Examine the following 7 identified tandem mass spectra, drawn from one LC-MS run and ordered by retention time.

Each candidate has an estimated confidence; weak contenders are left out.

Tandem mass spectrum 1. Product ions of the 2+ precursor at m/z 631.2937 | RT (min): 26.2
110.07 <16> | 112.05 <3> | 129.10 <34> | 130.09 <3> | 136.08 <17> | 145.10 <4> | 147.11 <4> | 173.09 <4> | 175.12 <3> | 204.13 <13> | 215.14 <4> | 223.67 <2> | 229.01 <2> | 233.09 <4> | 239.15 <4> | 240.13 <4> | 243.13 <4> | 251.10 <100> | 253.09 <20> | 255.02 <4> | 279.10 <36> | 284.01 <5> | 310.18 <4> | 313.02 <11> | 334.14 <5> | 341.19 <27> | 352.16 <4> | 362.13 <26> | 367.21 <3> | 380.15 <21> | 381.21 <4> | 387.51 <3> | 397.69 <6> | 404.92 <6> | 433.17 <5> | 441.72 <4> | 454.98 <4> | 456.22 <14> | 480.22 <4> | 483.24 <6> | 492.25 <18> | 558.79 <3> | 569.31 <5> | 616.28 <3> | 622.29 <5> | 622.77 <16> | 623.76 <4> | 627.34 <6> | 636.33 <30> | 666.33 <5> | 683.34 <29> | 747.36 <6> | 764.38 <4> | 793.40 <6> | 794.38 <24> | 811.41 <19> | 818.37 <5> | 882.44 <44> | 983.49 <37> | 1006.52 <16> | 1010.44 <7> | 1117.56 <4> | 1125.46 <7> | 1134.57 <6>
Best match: DYTAQNLDHGK
Conf.: secure
Modifications: none
Calculated mass: 1260.5735 Da
Matched intensity: 73%
Protein's organism: Homo sapiens
Fragment ions: Imm-H at 110.07 | y1-H2O+ at 129.10 | y1-NH3+ at 130.09 | Imm-Y at 136.08 | internal TA-CO at 145.10 | y1+ at 147.11 | internal TA at 173.09 | y2+ at 204.13 | a2+ at 251.10 | internal DH at 253.09 | b2+ at 279.10 | y3+ at 341.19 | b3-H2O+ at 362.13 | b3+ at 380.15 | y7-NH3++ at 397.69 | b4-H2O+ at 433.17 | y8++ at 441.72 | y4+ at 456.22 | internal NLDH at 480.22 | y9-H2O++ at 483.24 | y9++ at 492.25 | y5+ at 569.31 | precursor-H2O++ at 622.29 | y6+ at 683.34 | y7-H2O+ at 793.40 | y7-NH3+ at 794.38 | y7+ at 811.41 | y8+ at 882.44 | y9+ at 983.49

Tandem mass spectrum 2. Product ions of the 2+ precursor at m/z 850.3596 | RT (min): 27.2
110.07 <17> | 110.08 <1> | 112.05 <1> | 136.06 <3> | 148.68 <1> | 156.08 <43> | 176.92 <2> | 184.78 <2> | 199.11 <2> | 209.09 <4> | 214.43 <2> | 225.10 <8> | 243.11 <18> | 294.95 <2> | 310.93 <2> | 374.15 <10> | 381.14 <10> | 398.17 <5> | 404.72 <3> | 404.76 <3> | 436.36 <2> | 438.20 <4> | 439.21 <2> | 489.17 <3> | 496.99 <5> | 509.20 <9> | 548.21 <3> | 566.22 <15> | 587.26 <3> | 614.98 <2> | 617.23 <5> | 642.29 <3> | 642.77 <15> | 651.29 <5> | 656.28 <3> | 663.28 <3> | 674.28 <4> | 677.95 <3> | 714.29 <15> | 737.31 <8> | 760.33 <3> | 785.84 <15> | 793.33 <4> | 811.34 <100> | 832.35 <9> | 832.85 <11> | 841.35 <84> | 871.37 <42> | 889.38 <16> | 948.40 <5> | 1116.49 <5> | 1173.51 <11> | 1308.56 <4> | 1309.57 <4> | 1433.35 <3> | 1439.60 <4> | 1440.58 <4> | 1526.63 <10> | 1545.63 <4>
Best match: EPGDQGPAHPPGADMSH
Conf.: secure
Modifications: none
Calculated mass: 1698.7056 Da
Matched intensity: 87%
Protein's organism: Homo sapiens
Fragment ions: Imm-H at 110.07 | y1+ at 156.08 | a2+ at 199.11 | b2-H2O+ at 209.09 | y2-H2O+ at 225.10 | y2+ at 243.11 | y3+ at 374.15 | b4-H2O+ at 381.14 | internal PGDQ at 398.17 | internal PPGAD at 438.20 | y4+ at 489.17 | b5-H2O+ at 509.20 | b6-H2O+ at 566.22 | y12++ at 587.26 | y6+ at 617.23 | y13-H2O++ at 642.29 | y13-NH3++ at 642.77 | y13++ at 651.29 | y7+ at 714.29 | y15++ at 737.31 | y16++ at 785.84 | y8-H2O+ at 793.33 | y8+ at 811.34 | precursor-H2O++ at 841.35 | b9-H2O+ at 871.37 | b9+ at 889.38 | y9+ at 948.40 | y11+ at 1116.49 | y12+ at 1173.51 | b14-H2O+ at 1308.56 | b14-H2O+ isotope at 1309.57 | b15-H2O+ at 1439.60 | b15-NH3+ at 1440.58 | b16-H2O+ at 1526.63

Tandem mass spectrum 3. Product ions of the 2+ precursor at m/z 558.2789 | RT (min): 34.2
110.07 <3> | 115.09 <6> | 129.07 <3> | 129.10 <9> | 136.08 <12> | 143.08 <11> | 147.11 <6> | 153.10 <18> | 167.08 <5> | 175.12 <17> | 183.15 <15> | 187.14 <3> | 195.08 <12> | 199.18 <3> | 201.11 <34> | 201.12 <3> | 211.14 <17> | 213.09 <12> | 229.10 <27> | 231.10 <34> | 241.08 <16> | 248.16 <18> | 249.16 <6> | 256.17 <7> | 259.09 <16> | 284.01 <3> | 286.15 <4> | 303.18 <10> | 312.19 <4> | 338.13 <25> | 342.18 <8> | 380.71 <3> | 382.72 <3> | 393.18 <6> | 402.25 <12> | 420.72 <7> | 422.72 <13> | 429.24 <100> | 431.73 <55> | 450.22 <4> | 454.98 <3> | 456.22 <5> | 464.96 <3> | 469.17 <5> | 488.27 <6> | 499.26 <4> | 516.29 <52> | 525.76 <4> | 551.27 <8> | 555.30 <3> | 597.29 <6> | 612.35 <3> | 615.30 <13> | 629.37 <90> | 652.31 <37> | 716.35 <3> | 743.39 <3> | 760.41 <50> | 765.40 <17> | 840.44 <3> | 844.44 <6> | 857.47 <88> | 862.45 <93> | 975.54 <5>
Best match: EEPMLNVQR
Conf.: secure
Modifications: none
Calculated mass: 1114.5441 Da
Matched intensity: 57%
Protein's organism: Homo sapiens
Fragment ions: y1+ at 175.12 | internal PM-CO at 201.11 | internal PM at 229.10 | a2+ at 231.10 | b2-H2O+ at 241.08 | b2+ at 259.09 | y2-NH3+ at 286.15 | y2+ at 303.18 | b3-H2O+ at 338.13 | internal PML at 342.18 | y6++ at 380.71 | y3+ at 402.25 | y7-NH3++ at 420.72 | y7++ at 429.24 | internal PMLN at 456.22 | b4-H2O+ at 469.17 | y4-NH3+ at 499.26 | y4+ at 516.29 | internal PMLNV at 555.30 | y5-NH3+ at 612.35 | y5+ at 629.37 | y6-NH3+ at 743.39 | y6+ at 760.41 | y7-NH3+ at 840.44 | y7+ at 857.47

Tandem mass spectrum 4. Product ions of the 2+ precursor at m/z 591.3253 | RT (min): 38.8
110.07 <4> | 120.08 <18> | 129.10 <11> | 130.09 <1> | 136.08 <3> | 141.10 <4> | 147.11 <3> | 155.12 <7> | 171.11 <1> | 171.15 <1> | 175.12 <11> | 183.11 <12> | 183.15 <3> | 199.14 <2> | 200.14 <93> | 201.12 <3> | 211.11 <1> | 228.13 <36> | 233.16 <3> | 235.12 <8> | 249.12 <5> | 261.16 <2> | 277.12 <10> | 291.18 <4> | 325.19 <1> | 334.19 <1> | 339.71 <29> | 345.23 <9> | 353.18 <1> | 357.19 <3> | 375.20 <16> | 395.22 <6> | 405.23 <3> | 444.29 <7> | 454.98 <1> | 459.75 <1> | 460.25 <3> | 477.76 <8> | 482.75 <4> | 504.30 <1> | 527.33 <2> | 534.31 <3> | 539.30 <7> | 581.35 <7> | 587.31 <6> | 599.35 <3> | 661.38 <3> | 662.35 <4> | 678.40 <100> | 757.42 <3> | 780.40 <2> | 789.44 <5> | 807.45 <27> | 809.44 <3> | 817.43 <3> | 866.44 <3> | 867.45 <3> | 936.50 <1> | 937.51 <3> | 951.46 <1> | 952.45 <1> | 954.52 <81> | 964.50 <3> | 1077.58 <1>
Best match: NIFEPHVAVR
Conf.: secure
Modifications: none
Calculated mass: 1180.6353 Da
Matched intensity: 82%
Protein's organism: Homo sapiens
Fragment ions: Imm-H at 110.07 | Imm-F at 120.08 | internal VA at 171.11 | y1+ at 175.12 | a2+ at 200.14 | b2-NH3+ at 211.11 | b2+ at 228.13 | internal IF-CO at 233.16 | internal PH at 235.12 | internal FE-CO at 249.12 | internal IF at 261.16 | internal FE at 277.12 | y5++ at 291.18 | internal PHV at 334.19 | y6++ at 339.71 | y3+ at 345.23 | b3-H2O+ at 357.19 | b3+ at 375.20 | y7-H2O++ at 395.22 | internal PHVA at 405.23 | y4+ at 444.29 | y8++ at 477.76 | y9++ at 534.31 | y5+ at 581.35 | y6-NH3+ at 661.38 | y6+ at 678.40 | y7-H2O+ at 789.44 | y7+ at 807.45 | y8-H2O+ at 936.50 | y8+ at 954.52

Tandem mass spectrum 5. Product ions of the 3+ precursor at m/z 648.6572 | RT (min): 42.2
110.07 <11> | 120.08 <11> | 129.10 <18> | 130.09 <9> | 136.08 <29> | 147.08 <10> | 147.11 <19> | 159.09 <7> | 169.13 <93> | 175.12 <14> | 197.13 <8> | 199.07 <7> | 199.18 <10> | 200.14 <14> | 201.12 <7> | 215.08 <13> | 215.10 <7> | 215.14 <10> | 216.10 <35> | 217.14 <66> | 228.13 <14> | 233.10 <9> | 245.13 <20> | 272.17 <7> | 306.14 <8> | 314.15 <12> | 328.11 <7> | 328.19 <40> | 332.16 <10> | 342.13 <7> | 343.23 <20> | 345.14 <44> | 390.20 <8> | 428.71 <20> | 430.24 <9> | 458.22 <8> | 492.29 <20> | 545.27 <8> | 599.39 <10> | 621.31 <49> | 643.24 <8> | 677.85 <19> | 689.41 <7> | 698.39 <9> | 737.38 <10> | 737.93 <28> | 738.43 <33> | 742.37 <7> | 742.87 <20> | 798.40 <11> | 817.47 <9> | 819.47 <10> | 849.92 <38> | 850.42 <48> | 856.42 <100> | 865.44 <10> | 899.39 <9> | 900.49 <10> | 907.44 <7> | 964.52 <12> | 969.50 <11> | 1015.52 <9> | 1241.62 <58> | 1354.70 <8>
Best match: LMSQELPEDWDKQPVK via the M+1 peak
Conf.: probable
Modifications: none
Calculated mass: 1941.9506 Da
Matched intensity: 43%
Protein's organism: Homo sapiens
Fragment ions: y1-H2O+ at 129.10 | y1-NH3+ at 130.09 | y1+ at 147.11 | Imm-W at 159.09 | a2+ at 217.14 | b2+ at 245.13 | b3-H2O+ at 314.15 | b3+ at 332.16 | internal PED at 342.13 | y3+ at 343.23 | internal SQE at 345.14 | internal SQEL at 458.22 | y5+ at 599.39 | y10++ at 621.31 | internal PEDWD at 643.24 | y11++ at 677.85 | y12++ at 742.37 | y12++ isotope at 742.87 | y14++ at 849.92 | y14++ isotope at 850.42 | y7+ at 900.49 | y8+ at 1015.52 | y10+ at 1241.62 | y11+ at 1354.70

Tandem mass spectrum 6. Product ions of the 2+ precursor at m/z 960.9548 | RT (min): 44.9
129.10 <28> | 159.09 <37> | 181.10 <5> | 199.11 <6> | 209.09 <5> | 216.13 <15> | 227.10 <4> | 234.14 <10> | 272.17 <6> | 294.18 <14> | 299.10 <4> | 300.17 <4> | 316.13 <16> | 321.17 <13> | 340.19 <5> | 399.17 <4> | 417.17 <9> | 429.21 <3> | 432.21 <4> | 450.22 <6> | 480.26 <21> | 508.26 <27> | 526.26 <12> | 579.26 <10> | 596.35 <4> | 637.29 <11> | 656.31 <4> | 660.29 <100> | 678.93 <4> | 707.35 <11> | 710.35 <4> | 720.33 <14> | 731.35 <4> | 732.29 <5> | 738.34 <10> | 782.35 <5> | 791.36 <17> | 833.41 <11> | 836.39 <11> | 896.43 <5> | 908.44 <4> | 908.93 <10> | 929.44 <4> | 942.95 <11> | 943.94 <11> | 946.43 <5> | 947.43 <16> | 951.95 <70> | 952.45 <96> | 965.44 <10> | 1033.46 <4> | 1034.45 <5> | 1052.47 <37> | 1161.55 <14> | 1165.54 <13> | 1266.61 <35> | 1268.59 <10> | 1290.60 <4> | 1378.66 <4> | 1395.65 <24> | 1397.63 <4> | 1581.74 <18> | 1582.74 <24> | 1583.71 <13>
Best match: EPIWETLSEEKEESKS
Conf.: secure
Modifications: none
Calculated mass: 1919.9000 Da
Matched intensity: 68%
Protein's organism: Homo sapiens
Fragment ions: Imm-W at 159.09 | a2+ at 199.11 | b2-H2O+ at 209.09 | y2-H2O+ at 216.13 | b2+ at 227.10 | y2+ at 234.14 | internal IW-CO at 272.17 | internal IW at 300.17 | internal WE at 316.13 | y3+ at 321.17 | b3+ at 340.19 | internal WET-H2O at 399.17 | internal WET at 417.17 | internal IWE at 429.21 | y4-H2O+ at 432.21 | y4+ at 450.22 | b4-H2O+ at 508.26 | b4+ at 526.26 | y5+ at 579.26 | b5-H2O+ at 637.29 | y6+ at 707.35 | b6-H2O+ at 738.34 | y13-H2O++ at 782.35 | y13++ at 791.36 | y7+ at 836.39 | y15++ at 896.43 | b15++ at 908.44 | y8-H2O+ at 947.43 | precursor-H2O++ at 951.95 | precursor-NH3++ at 952.45 | y8+ at 965.44 | y9-H2O+ at 1034.45 | y9+ at 1052.47 | y10+ at 1165.54 | y11+ at 1266.61 | y12+ at 1395.65 | y13+ at 1581.74 | b13-H2O+ at 1582.74 | b13-NH3+ at 1583.71

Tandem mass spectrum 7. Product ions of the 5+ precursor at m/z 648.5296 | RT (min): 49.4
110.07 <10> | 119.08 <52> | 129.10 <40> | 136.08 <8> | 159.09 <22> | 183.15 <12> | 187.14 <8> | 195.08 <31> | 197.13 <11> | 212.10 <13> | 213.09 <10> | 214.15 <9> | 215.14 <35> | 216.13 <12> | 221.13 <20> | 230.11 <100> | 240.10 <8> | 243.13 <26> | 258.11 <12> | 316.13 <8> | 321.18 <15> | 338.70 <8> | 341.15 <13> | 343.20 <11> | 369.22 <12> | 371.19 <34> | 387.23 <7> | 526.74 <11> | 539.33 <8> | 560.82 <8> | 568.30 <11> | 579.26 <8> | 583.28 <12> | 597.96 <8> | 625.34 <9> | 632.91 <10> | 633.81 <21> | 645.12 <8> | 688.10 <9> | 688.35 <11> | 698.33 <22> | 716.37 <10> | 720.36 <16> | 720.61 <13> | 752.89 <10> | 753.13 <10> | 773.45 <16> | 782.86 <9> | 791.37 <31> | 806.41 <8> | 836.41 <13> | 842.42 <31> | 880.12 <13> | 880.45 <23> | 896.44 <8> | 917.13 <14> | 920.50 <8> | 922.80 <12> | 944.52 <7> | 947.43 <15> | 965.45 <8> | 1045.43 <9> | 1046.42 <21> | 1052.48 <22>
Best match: TQLEQLPEHIKEPIWETLSEEKEESKS via the M+1 peak
Conf.: probable
Modifications: none
Calculated mass: 3236.6089 Da
Matched intensity: 57%
Protein's organism: Homo sapiens
Fragment ions: Imm-H at 110.07 | Imm-W at 159.09 | internal TL-CO at 187.14 | internal TL-H2O at 197.13 | b2-H2O+ at 212.10 | b2-NH3+ at 213.09 | internal TL at 215.14 | y2-H2O+ at 216.13 | b2+ at 230.11 | internal EQ-H2O at 240.10 | internal LE at 243.13 | internal EQ at 258.11 | internal WE at 316.13 | y3+ at 321.18 | b3+ at 343.20 | internal QLE at 371.19 | y9++ at 526.74 | y5+ at 579.26 | y10++ at 583.28 | y15+++ at 597.96 | y11++ at 633.81 | y12++ at 698.33 | y13-NH3++ at 782.86 | y13++ at 791.37 | y21+++ at 842.42 | y22+++ at 880.12 | y22+++ isotope at 880.45 | y15++ at 896.44 | y23+++ at 922.80 | y8-H2O+ at 947.43 | y8+ at 965.45 | y9+ at 1052.48

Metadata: Sample: Homo sapiens. MS2 fragmentation method: HCD.